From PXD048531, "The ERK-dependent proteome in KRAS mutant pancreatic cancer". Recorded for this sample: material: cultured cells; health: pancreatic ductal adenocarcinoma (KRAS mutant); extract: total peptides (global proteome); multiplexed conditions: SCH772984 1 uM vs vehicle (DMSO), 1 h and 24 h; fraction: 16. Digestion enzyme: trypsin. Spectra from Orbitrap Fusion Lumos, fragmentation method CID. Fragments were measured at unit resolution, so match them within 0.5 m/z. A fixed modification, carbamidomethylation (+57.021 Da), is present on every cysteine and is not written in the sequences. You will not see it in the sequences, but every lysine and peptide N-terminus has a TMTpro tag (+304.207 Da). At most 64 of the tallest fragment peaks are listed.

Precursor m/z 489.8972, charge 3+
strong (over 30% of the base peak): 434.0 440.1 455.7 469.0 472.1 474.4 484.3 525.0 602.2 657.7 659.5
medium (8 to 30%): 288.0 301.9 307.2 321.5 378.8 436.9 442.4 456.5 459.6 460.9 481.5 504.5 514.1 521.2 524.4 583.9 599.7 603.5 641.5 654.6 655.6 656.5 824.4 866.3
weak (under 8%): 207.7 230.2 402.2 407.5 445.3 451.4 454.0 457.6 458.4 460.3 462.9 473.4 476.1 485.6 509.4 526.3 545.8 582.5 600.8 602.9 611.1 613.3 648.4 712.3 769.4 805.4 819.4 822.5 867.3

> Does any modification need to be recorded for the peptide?
Yes, oxidation on M8.

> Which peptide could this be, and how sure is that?
HCPGGEGM[+15.9949]FR - highly likely

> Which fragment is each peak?
- b(2)(2+), 301.9
- b(4)(2+), 378.8
- y(8)(2+), 434.0
- b(1), 442.4
- y(3), 469.0
- b(6)(2+), 472.1
- y(9)(2+), 514.1
- y(4), 526.3
- b(2), 602.2
- y(6), 712.3
- y(7), 769.4
- y(8), 866.3
- y(8)+i, 867.3

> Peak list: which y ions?
y3, y4, y6, y7, y8 and y9.